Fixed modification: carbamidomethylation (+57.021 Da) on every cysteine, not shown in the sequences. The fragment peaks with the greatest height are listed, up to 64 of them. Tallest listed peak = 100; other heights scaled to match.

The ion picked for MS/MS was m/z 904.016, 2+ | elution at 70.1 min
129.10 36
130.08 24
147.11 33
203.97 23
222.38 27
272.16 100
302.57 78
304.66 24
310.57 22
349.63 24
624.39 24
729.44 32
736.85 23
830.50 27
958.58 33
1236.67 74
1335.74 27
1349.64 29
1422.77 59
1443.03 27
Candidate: SAILSVYDKTGLLDLAK
Match confidence: 99%
Modified residues: none; Chemical formula: C82H139N19O26; Backbone bonds with an ion: 8 of 16; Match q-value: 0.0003; Protein's organism: Aspergillus brasiliensis; Observed mass: 1806.017 Da; Residues the ladder does not order: S1-I3, Y7-D8, G11-A16
Annotated peaks: y1 +K (147.11), y7 (729.44), y8 +T (830.50), y9 +K (958.58), y11 +YD (1236.67), y12 +V (1335.74), y13 +S (1422.77), b3 +SAI (272.16), y1-18 (129.10), y1-17 (130.08)

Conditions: The sample material stems from Aspergillus brasiliensis CBS 101740. Recorded for this sample: strain: CBS 101740; material: conidia; treatment: pulsed light; dose: 1.24 J/cm2. The proteins had been digested by trypsin. Data were collected on Q Exactive HF.